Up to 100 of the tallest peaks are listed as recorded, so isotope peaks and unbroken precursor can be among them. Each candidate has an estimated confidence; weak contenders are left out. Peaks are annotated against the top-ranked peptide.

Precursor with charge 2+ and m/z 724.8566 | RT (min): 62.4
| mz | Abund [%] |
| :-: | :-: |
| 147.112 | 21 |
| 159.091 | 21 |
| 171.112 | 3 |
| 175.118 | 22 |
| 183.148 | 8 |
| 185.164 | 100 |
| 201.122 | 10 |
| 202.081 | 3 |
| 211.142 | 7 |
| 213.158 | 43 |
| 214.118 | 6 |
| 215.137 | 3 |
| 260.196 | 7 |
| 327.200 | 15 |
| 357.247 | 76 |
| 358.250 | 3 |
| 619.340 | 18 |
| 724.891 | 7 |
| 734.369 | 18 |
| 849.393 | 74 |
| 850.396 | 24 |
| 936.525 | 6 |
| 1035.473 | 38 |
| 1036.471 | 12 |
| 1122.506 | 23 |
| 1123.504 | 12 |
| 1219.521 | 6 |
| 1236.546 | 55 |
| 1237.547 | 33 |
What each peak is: 147.112 = y1, 260.196 = y2, 357.247 = y3, 619.340 = y5, 734.369 = y6, 849.393 = y7, 1035.473 = y8, 1122.506 = y9, 1236.546 = y10, 213.158 = b2, 327.200 = b3, 1219.521 = y10-17, 185.164 = a2, 183.148 = internal PL-28, 202.081 = internal NS, 211.142 = internal PL, 214.118 = internal VN, 159.091 = imm(W), 358.250 = y3 M+1, 850.396 = y7 M+1, 1036.471 = y8 M+1, 1123.504 = y9 M+1, 1237.547 = y10 M+1
Likeliest peptide: IVNSWN[Deamidated]DFDPLK
Match confidence: very strong, 99%
Formula: C67H97N15O21
Monoisotopic mass: 1447.6983 Da
Mass error: +0.2 ppm
Intensity explained: 92%
Backbone bonds with an ion: 9 of 11
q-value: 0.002
Neutral mass: 1447.699 Da
Residues the ladder does not order: I1-V2, F8-D9

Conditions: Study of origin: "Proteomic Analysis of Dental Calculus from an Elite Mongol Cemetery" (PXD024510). Dental calculus demineralised and proteins extracted by SP3 modified for calculus, trypsin digestion; nanoLC on C18 HSS T3 column, Q Exactive or Q Exactive HF, data-dependent top-12 HCD. Conditions of this sample: organism: Homo sapiens; material: dental calculus (archaeological); extract: SP3 protein extraction, trypsin digest. Digest: trypsin.